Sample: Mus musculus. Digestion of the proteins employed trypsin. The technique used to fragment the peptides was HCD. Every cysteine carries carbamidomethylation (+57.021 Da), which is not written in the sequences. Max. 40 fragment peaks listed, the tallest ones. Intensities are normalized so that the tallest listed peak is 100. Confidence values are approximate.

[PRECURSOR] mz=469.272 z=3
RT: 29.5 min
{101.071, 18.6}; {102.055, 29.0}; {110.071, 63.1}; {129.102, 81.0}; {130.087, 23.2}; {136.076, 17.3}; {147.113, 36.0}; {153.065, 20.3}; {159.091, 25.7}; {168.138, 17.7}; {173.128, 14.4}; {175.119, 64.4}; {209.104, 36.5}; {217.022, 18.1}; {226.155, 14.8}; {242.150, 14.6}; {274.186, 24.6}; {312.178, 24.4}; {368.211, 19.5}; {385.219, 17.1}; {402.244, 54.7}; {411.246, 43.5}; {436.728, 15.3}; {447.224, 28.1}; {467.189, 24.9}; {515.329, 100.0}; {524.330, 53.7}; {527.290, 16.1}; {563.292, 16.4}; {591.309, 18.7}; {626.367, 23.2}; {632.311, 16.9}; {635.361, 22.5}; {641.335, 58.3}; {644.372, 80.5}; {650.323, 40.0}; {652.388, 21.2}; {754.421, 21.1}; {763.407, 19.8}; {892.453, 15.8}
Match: LRQENLQLVHR
ID confidence: 0.99
Alternative assignments: none close
Formula: C60H104N22O17 | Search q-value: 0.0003 | Protein's organism: Mus musculus | Residues whose order the peaks leave open: L1-E4
Assignments: imm. Q at 101.071, imm. E at 102.055, imm. H at 110.071, y(1) at 175.119, y(2) at 312.178, y(3) at 411.246, y(4) at 524.330, b(4) at 527.290, y(5)-NH3 at 635.361, b(5) at 641.335, y(5) at 652.388, b(6) at 754.421
Probably mixed in: KPHAESLELQVR [z=3] - b(2) at 226.155, y(2) at 274.186, y(3) at 402.244, y(4) at 515.329, b(5) at 563.292, y(5) at 644.372, b(6) at 650.323, b(7) at 763.407, b(8) at 892.453